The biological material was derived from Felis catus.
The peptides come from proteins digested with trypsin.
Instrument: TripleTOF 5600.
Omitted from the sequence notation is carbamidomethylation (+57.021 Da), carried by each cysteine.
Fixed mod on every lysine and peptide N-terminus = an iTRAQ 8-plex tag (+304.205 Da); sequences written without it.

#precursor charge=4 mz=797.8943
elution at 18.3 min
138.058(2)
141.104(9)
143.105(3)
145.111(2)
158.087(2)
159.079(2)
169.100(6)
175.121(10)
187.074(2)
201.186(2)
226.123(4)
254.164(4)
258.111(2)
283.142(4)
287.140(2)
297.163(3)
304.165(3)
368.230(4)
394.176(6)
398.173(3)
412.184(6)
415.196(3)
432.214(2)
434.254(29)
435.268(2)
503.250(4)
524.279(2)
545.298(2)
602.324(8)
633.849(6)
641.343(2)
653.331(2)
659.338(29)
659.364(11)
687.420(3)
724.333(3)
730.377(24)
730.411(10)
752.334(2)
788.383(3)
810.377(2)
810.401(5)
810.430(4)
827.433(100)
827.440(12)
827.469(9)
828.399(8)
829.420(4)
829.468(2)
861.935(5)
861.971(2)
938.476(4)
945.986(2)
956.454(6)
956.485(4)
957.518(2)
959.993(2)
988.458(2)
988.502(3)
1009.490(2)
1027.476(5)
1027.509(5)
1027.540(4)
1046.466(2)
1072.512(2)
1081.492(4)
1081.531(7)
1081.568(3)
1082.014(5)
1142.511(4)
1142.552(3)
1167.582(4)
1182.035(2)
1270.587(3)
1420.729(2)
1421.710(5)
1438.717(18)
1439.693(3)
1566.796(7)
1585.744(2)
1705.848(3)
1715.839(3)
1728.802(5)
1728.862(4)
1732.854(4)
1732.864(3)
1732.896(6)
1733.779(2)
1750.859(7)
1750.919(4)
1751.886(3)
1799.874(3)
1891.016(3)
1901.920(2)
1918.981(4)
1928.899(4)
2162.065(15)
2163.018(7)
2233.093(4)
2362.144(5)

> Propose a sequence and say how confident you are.
EPRPPGRGDGDAGPSPAGADAEPAGGLQER - very high

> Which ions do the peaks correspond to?
434.254 b1, 659.338 y6, 730.377 y7, 1438.717 b11, 2162.065 b20, 827.440 y8, 175.121 y1, 602.324 y5, 1081.531 b20(2+), 1750.859 b15, 1566.796 b13, 633.849 b9(2+), 412.184 int. PAGAD, 2362.144 b22, 1027.509 y10, 1421.710 b11-NH3, 810.401 y8-NH3, 1732.854 y19-H2O, 283.142 int. PAGG, 2233.093 b21, 938.476 y9-H2O, 956.485 y9, 1918.981 b17, 415.196 y3-NH3, 1732.864 b15-H2O, 687.420 b3, 304.165 y2, 988.502 b18(2+), 1142.552 y11, 1270.587 y13, 258.111 int. QE, 432.214 y3, 287.140 y2-NH3, 1420.729 b11-H2O, 545.298 y4, 1009.490 y10-H2O, 1733.779 y19-NH3, 641.343 y6-H2O, 1072.512 b20-H2O(2+), 1901.920 b17-NH3, 959.993 b17(2+)